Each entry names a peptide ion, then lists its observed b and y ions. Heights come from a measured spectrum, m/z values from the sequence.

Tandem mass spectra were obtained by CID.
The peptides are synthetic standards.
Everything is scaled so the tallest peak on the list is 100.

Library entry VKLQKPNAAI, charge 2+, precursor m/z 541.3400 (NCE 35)
-----
(950.578, 4) b9
(879.541, 8) b8
(854.509, 100) y8
(808.504, 2) b7
(741.425, 21) y7
(694.461, 2) b6
(613.367, 19) y6
(597.408, 17) b5
(491.806, 30) y9 2+
(485.272, 44) y5
(475.793, 63) b9 2+
(469.313, 18) b4
(440.274, 13) b8 2+
(427.758, 8) y8 2+
(404.756, 1) b7 2+
(371.216, 2) y7 2+
(341.255, 10) b3
(299.208, 1) b5 2+
(228.171, 21) b2
(203.139, 1) y2
-----

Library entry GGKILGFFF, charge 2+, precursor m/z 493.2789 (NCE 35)
-----
(871.508, 4) y7
(820.472, 100) b8
(743.413, 15) y6
(673.403, 81) b7
(630.329, 16) y5
(526.335, 5) b6
(517.245, 48) y4
(469.313, 100) b5
(464.768, 14) y8 2+
(460.223, 12) y3
(436.257, 15) y7 2+
(410.739, 47) b8 2+
(356.229, 14) b4
(313.155, 96) y2
(243.145, 3) b3
(166.086, 39) y1
-----

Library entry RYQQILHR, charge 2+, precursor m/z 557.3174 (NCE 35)
-----
(957.526, 29) y7
(939.516, 100) b7
(802.457, 39) b6
(794.463, 9) y6
(689.373, 14) b5
(666.405, 9) y5
(576.289, 6) b4
(538.346, 8) y4
(479.267, 17) y7 2+
(470.262, 20) b7 2+
(448.230, 6) b3
(425.262, 8) y3
(345.190, 2) b5 2+
(320.172, 3) b2
(312.178, 6) y2
(288.648, 2) b4 2+
(175.119, 37) y1
-----

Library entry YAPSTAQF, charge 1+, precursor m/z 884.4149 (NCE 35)
-----
(719.336, 22) b7
(650.314, 100) y6
(591.277, 11) b6
(520.240, 2) b5
(294.145, 1) y2
-----

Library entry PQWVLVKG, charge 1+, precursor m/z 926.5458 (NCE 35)
-----
(851.514, 21) b7
(723.419, 100) b6
(701.434, 6) y6
(624.350, 52) b5
(515.355, 2) y5
(511.266, 24) b4
(416.287, 2) y4
(412.198, 15) b3
-----